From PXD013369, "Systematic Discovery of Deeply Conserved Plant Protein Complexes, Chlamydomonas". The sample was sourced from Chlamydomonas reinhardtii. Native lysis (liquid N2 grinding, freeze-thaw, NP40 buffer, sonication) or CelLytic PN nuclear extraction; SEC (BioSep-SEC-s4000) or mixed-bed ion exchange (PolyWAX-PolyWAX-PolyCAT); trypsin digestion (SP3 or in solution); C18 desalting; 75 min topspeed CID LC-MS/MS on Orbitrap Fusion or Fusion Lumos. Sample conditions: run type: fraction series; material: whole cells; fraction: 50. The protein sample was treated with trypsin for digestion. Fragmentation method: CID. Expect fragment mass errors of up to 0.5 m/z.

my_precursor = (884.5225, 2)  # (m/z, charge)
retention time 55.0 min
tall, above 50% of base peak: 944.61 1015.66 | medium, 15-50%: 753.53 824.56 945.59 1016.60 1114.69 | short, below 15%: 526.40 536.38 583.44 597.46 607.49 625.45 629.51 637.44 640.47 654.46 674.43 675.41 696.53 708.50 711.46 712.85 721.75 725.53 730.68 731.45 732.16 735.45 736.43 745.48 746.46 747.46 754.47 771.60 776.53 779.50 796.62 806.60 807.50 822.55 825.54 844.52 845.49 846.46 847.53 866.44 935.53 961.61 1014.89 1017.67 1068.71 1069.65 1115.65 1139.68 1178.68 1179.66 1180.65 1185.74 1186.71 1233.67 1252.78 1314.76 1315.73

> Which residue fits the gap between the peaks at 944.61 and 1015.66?
They sit 71.05 apart, and that matches alanine (A) (residue mass 71.04).

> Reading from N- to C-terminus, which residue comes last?
Residue: lysine (K).

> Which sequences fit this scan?
LLVQEAVAPAFLQQLK
ID confidence: very strong
Lower-ranked matches: none

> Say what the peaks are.
- y8, 944.61
- y9, 1015.66
- b8, 824.56
- y8 M+1, 945.59
- y9 M+1, 1016.60
- y10, 1114.69
- b7, 753.53
- y11, 1185.74
- b8 M+1, 825.54
- b6, 654.46
- y10 M+1, 1115.65
- a7, 725.53
- y12, 1314.76
- y11 M+1, 1186.71
- b7 M+1, 754.47
- b8-NH3, 807.50
- b5, 583.44
- b7-NH3, 736.43
- y12 M+1, 1315.73
- y6, 776.53
- b6-NH3, 637.44
- y5, 629.51
- y7, 847.53
- b8-H2O, 806.60
- b11, 1139.68
- b7-H2O, 735.45
- b12, 1252.78